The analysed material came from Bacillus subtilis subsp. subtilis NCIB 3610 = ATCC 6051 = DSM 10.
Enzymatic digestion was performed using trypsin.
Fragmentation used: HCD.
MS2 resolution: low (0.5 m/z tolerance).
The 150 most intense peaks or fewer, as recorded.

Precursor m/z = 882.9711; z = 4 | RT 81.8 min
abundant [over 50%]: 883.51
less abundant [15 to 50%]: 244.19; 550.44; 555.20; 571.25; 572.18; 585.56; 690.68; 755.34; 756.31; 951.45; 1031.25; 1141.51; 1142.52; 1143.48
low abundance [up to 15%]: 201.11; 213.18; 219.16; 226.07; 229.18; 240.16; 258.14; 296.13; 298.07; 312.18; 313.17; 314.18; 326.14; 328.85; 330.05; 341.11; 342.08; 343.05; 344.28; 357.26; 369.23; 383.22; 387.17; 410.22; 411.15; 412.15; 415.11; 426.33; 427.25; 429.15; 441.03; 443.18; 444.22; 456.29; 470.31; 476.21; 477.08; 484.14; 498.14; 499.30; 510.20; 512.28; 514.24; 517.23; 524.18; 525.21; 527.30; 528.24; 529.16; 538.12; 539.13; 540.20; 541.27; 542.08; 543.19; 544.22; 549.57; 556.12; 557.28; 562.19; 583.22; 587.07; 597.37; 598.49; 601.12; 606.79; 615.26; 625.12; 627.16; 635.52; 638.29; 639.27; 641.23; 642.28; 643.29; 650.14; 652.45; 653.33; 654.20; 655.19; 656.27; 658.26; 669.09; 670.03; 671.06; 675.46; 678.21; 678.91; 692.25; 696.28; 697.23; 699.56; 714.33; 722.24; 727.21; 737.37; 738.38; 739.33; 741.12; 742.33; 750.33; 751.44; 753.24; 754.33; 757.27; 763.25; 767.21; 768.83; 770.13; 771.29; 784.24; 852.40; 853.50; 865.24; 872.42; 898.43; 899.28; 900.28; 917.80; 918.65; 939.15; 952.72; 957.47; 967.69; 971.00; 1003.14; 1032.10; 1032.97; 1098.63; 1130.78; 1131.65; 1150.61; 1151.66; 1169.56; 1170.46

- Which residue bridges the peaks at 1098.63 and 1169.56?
  It works out to 70.93, which fits alanine (A) (residue mass 71.04).

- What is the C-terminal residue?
  K, that is, lysine.

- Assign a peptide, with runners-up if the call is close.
  LVENVSLPVFAVSLGAVESILSYPATMSHAAMPK
Conf.: 99%

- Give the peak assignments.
  m/z 213.18: b2+
m/z 244.19: y2+
m/z 314.18: a3+
m/z 456.29: b4+
m/z 517.23: y5+
m/z 555.20: b5+
m/z 556.12: b5+ M+1
m/z 571.25: y11++
m/z 755.34: b7+
m/z 852.40: b8+
m/z 872.42: y8+
m/z 951.45: b9+
m/z 1031.25: y20++
m/z 1098.63: b10+
m/z 1141.51: y11+
m/z 1142.52: y11+ M+1
m/z 1169.56: b11+
m/z 1170.46: b11+ M+1

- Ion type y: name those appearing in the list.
  y2, y5, y8, y11 and y20.

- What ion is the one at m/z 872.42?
  For m/z 872.42, the assignment is y8+: the last 8 residues (MSHAAMPK), charge 1+.

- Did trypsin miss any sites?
  No.